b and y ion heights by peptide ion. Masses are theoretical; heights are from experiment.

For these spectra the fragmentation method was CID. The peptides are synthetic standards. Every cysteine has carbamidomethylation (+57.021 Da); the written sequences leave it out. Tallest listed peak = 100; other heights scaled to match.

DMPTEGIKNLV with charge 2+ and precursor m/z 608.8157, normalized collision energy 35
1101.597 ; intensité 1 = y10
1099.545 ; intensité 5 = b10
986.461 ; intensité 10 = b9
970.557 ; intensité 12 = y9
873.504 ; intensité 3 = y8
872.418 ; intensité 4 = b8
772.456 ; intensité 5 = y7
744.323 ; intensité 14 = b7
643.414 ; intensité 8 = y6
631.239 ; intensité 1 = b6
586.392 ; intensité 4 = y5
574.218 ; intensité 3 = b5
551.302 ; intensité 27 = y10^2
550.276 ; intensité 44 = b10^2
493.734 ; intensité 9 = b9^2
485.782 ; intensité 100 = y9^2
473.308 ; intensité 15 = y4
445.175 ; intensité 1 = b4
437.256 ; intensité 1 = y8^2
436.713 ; intensité 1 = b8^2
386.732 ; intensité 1 = y7^2
345.213 ; intensité 1 = y3
344.127 ; intensité 1 = b3
322.211 ; intensité 1 = y6^2
247.075 ; intensité 2 = b2
231.170 ; intensité 1 = y2

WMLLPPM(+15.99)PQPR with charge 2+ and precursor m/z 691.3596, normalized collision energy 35
1207.600 ; intensité 2 = b10
1195.633 ; intensité 1 = y10
1110.547 ; intensité 1 = b9
1064.592 ; intensité 5 = y9
982.489 ; intensité 1 = b8
951.508 ; intensité 8 = y8
885.436 ; intensité 2 = b7
838.424 ; intensité 100 = y7
741.371 ; intensité 3 = y6
738.401 ; intensité 1 = b6
644.318 ; intensité 1 = y5
641.348 ; intensité 3 = b5
598.320 ; intensité 3 = y10^2
544.295 ; intensité 28 = b4
532.800 ; intensité 1 = y9^2
497.283 ; intensité 3 = y4
476.258 ; intensité 2 = y8^2
431.211 ; intensité 24 = b3
419.716 ; intensité 14 = y7^2
400.230 ; intensité 1 = y3
371.189 ; intensité 7 = y6^2
318.127 ; intensité 8 = b2
272.172 ; intensité 1 = y2

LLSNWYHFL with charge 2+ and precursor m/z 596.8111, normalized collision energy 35
1079.531 ; intensité 4 = y8
1061.520 ; intensité 2 = b8
966.447 ; intensité 100 = y7
914.452 ; intensité 7 = b7
879.415 ; intensité 12 = y6
777.393 ; intensité 4 = b6
765.372 ; intensité 16 = y5
614.330 ; intensité 9 = b5
579.293 ; intensité 48 = y4
540.269 ; intensité 10 = y8^2
531.264 ; intensité 12 = b8^2
483.727 ; intensité 7 = y7^2
457.730 ; intensité 1 = b7^2
440.211 ; intensité 1 = y6^2
428.250 ; intensité 3 = b4
416.229 ; intensité 13 = y3
383.190 ; intensité 1 = y5^2
314.207 ; intensité 4 = b3
279.170 ; intensité 5 = y2
227.175 ; intensité 24 = b2

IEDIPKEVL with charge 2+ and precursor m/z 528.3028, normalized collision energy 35
942.514 ; intensité 6 = y8
924.504 ; intensité 51 = b8
825.435 ; intensité 12 = b7
813.472 ; intensité 78 = y7
698.445 ; intensité 11 = y6
696.393 ; intensité 1 = b6
585.361 ; intensité 100 = y5
568.298 ; intensité 4 = b5
488.308 ; intensité 2 = y4
471.245 ; intensité 46 = b4
462.755 ; intensité 20 = b8^2
413.221 ; intensité 2 = b7^2
360.213 ; intensité 1 = y3
358.161 ; intensité 30 = b3
349.726 ; intensité 1 = y6^2
348.700 ; intensité 1 = b6^2
293.184 ; intensité 1 = y5^2
243.134 ; intensité 33 = b2
231.170 ; intensité 3 = y2

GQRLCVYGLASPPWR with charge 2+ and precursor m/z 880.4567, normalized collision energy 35
1585.794 ; intensité 22 = b14
1574.826 ; intensité 1 = y13
1418.725 ; intensité 44 = y12
1399.715 ; intensité 1 = b13
1305.641 ; intensité 37 = y11
1302.662 ; intensité 2 = b12
1205.609 ; intensité 100 = b11
1145.610 ; intensité 29 = y10
1118.578 ; intensité 32 = b10
1047.540 ; intensité 35 = b9
1046.542 ; intensité 66 = y9
934.456 ; intensité 8 = b8
883.478 ; intensité 16 = y8
877.435 ; intensité 1 = b7
851.946 ; intensité 9 = y14^2
826.457 ; intensité 18 = y7
793.401 ; intensité 4 = b14^2
787.917 ; intensité 21 = y13^2
714.372 ; intensité 14 = b6
713.373 ; intensité 27 = y6
700.361 ; intensité 1 = b13^2
653.324 ; intensité 1 = y11^2
651.835 ; intensité 2 = b12^2
642.336 ; intensité 28 = y5
615.303 ; intensité 8 = b5
603.308 ; intensité 2 = b11^2
573.309 ; intensité 2 = y10^2
559.792 ; intensité 1 = b10^2
555.304 ; intensité 61 = y4
524.274 ; intensité 4 = b9^2
458.251 ; intensité 6 = y3
455.272 ; intensité 3 = b4
442.243 ; intensité 2 = y8^2
439.221 ; intensité 1 = b7^2
361.198 ; intensité 2 = y2
342.188 ; intensité 12 = b3